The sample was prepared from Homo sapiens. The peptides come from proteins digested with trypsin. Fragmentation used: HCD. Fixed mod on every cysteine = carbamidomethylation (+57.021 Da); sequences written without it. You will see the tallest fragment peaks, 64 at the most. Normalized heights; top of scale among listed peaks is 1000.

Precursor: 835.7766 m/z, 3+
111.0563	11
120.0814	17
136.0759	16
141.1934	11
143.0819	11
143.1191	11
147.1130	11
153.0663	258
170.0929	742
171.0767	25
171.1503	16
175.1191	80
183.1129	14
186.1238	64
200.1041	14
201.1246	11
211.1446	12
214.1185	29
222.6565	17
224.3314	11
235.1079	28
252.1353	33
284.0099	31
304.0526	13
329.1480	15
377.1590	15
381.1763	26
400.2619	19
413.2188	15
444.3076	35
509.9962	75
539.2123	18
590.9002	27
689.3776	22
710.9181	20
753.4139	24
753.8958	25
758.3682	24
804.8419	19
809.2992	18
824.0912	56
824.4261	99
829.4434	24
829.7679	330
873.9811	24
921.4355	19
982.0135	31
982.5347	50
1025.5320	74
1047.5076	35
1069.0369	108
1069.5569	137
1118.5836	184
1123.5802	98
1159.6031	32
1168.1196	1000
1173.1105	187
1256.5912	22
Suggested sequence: (ac)-QVVSSSEQLQSYQAEIIELRR
ID confidence: 0.90
Modified residues: acetylation on the N-terminus
Theoretical neutral mass: 2504.2871 Da
Precursor mass error: +8.3 ppm
Share of listed intensity explained: 45%
Backbone bonds with an ion: 10 of 20
Observed mass: 2504.308 Da
Peak assignments: y1+ (175.1191), y3+ (444.3076), y3++ (222.6565), y6++ (400.2619), y11++ (689.3776), y12++ (753.4139), y14++ (873.9811), y16++ (982.0135), y17++ (1025.5320), y19++ (1118.5836), y20++ (1168.1196), b1+ (171.0767), y20-NH3++ (1159.6031), b2-H2O+ (252.1353), a1+ (143.0819), prec-H2O+++ (829.7679), int(QA) (200.1041), int(QAE) (329.1480), Y immonium (136.0759)